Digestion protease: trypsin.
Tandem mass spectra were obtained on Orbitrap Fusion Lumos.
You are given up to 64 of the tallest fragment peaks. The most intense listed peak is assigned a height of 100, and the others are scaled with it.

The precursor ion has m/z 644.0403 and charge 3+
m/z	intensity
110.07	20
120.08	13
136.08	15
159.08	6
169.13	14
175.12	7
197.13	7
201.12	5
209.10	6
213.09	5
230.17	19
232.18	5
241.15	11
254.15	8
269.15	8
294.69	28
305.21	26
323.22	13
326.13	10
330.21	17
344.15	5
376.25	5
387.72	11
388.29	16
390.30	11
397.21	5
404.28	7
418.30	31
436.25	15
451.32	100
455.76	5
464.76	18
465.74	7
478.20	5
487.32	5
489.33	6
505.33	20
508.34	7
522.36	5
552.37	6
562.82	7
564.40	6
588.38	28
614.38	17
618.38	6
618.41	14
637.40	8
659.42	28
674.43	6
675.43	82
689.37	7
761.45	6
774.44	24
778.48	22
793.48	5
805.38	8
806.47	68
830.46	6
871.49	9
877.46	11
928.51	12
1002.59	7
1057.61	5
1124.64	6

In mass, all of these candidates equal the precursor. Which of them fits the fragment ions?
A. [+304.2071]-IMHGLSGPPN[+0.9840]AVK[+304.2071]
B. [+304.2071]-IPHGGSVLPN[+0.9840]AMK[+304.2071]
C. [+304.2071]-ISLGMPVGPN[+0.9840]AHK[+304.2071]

It's C: [+304.2071]-ISLGMPVGPN[+0.9840]AHK[+304.2071].

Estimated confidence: very strong
Ions assigned: 451.32 (y1) | 588.38 (y2) | 294.69 (y2^2+) | 659.42 (y3) | 330.21 (y3^2+) | 774.44 (y4) | 387.72 (y4^2+) | 871.49 (y5) | 436.25 (y5^2+) | 928.51 (y6) | 464.76 (y6^2+) | 1124.64 (y8) | 562.82 (y8^2+) | 418.30 (b1) | 505.33 (b2) | 618.41 (b3) | 675.43 (b4) | 806.47 (b5) | 1002.59 (b7) | 487.32 (b2-18) | 390.30 (a1) | 778.48 (a5) | 169.13 (internal PV-28) | 197.13 (internal PV) | 201.12 (internal SL) | 209.10 (internal AH) | 213.09 (internal PN[+0.9840]) | 254.15 (internal PVG) | 110.07 (immonium H) | 305.21 (whole tag)